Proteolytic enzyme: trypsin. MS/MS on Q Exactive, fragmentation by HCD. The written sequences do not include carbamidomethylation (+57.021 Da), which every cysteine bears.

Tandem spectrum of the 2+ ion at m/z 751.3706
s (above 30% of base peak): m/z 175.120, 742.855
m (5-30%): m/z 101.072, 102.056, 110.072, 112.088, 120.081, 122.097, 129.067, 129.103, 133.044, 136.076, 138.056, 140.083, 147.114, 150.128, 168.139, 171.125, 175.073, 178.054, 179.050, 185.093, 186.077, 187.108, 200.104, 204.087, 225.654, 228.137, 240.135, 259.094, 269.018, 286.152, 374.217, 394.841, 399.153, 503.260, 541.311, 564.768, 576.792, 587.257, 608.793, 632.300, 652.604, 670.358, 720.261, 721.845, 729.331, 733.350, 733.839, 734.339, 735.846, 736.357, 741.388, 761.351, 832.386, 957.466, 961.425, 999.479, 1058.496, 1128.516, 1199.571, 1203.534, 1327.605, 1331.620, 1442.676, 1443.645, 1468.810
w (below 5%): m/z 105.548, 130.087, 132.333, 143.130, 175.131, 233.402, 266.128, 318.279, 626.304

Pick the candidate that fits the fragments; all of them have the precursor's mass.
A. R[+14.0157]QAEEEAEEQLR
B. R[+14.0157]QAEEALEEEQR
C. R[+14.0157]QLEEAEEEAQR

Final answer: C, R[+14.0157]QLEEAEEEAQR.

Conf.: strong, 85%
Peak identities:
101.07	immonium Q
102.06	immonium E
112.09	immonium R-NH3
143.13	a1
175.12	y1
200.10	internal AQ
259.09	internal EE
286.15	y2-NH3
374.22	y3
503.26	y4
541.31	b4
564.77	b9(2+)
632.30	y5
670.36	b5
741.39	b6
742.86	prec-NH3(2+)
761.35	y6
832.39	y7
961.43	y8
999.48	b8
1128.52	b9
1199.57	b10
1203.53	y10
1327.61	b11
1331.62	y11